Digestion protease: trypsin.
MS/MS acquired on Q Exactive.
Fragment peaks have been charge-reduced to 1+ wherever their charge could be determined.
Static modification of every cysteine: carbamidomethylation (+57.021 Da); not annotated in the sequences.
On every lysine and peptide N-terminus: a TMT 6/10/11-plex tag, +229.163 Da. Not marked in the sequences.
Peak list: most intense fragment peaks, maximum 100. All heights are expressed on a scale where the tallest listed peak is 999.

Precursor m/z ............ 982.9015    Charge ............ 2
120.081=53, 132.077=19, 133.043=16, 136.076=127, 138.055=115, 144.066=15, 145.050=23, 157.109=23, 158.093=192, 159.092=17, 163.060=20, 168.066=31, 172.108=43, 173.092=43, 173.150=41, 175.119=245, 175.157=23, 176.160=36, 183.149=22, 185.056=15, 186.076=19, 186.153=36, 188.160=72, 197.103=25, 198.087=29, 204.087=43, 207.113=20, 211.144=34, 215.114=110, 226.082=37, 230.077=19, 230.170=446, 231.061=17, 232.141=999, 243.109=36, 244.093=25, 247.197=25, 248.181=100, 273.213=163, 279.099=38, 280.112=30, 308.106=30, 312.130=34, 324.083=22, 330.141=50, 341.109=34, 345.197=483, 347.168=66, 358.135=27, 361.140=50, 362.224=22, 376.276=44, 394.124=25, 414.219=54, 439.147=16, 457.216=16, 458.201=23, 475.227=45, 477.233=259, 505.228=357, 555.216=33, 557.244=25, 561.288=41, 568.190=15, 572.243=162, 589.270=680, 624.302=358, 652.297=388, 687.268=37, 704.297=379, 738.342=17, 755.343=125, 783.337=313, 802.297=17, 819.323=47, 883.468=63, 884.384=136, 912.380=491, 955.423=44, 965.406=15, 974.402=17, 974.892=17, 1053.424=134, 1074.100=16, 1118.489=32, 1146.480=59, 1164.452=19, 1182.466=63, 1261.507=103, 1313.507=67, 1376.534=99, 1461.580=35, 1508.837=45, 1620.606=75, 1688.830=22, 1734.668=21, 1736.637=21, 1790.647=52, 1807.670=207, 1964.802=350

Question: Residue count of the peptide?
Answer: Its length is 14 residues.

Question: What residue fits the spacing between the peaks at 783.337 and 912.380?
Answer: They sit 129.043 apart, and that matches glutamate (E) (residue mass 129.043).

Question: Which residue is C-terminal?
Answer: R, that is, arginine.

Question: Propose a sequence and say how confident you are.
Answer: DCFMEAYDDNQDGR
Assignment confidence: secure, 99%

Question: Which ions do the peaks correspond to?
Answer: {"232.14": "y2", "589.27": "y5", "912.38": "b5", "345.20": "b1", "230.17": "cleaved tag", "652.30": "b3", "704.30": "y6", "624.30": "a3", "505.23": "b2", "1964.80": "parent", "783.34": "b4", "477.23": "a2", "175.12": "y1", "158.09": "y1-17", "572.24": "y5-17", "884.38": "a5", "1053.42": "y9", "136.08": "immonium Y", "755.34": "a4", "215.11": "y2-17", "1261.51": "b8", "1376.53": "b9", "1620.61": "y13", "1313.51": "y11", "347.17": "y3", "1182.47": "y10", "1146.48": "b7", "120.08": "immonium F", "330.14": "y3-17", "819.32": "y7", "475.23": "y4", "279.10": "int(YD)", "687.27": "y6-17", "243.11": "int(NQ)", "1118.49": "a7", "280.11": "int(CF-28)", "308.11": "int(CF)", "358.14": "int(DNQ)", "244.09": "int(QD)", "394.12": "int(YDD)", "458.20": "y4-17", "157.11": "y1-18", "230.08": "int(DN)", "1164.45": "y10-18", "802.30": "y7-17", "231.06": "int(DD)", "457.22": "y4-18", "439.15": "int(CFM)", "133.04": "immonium C(cam)", "568.19": "int(CFME)", "965.41": "b6-18"}

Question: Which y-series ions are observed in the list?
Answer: y1, y2, y3, y4, y5, y6, y7, y9, y10, y11 and y13.

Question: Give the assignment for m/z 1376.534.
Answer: The ion b9 accounts for m/z 1376.534: the first 9 residues (DCFMEAYDD), charge 1+.

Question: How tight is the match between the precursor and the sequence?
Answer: The calculated m/z equals 982.9012; accordingly, the error equals +0.3 ppm.

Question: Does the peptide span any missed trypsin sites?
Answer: Zero.